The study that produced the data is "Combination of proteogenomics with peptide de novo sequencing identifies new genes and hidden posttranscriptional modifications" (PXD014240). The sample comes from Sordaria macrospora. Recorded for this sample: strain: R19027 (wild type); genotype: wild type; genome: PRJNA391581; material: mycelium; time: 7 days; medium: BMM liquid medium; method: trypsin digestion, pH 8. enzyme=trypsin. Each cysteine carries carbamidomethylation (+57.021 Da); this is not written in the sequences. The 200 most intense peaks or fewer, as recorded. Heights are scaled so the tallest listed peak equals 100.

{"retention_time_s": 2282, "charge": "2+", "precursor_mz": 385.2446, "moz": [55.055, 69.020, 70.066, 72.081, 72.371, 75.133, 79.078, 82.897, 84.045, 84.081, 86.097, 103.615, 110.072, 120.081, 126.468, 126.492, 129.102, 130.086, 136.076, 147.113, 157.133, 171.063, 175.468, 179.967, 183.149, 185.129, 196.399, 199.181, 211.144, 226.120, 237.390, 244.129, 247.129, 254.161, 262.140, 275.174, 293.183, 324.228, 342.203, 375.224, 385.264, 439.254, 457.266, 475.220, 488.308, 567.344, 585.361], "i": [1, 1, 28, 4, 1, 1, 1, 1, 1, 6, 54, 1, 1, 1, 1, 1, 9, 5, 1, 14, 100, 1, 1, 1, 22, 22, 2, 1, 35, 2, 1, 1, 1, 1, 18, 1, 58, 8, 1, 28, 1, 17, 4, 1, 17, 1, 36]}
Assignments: 147.113 -> y1, 262.140 -> y2, 375.224 -> y3, 488.308 -> y4, 585.361 -> y5, 293.183 -> y5++, 185.129 -> b2, 129.102 -> y1-H2O, 130.086 -> y1-NH3, 244.129 -> y2-H2O, 567.344 -> y5-H2O, 157.133 -> a2, 183.149 -> internal LP-CO, 211.144 -> internal LP, 324.228 -> internal LPL, 342.203 -> internal LID, 439.254 -> internal PLID, 70.066 -> imm(P), 84.081 -> imm(K-NH3), 86.097 -> imm(L/I)
Proposed peptide: ALPLIDK
Estimated probability: 98%
Mods: none
Monoisotopic mass: 768.4745 Da
Bond coverage: 5 of 6
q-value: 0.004
Observed mass: 768.475 Da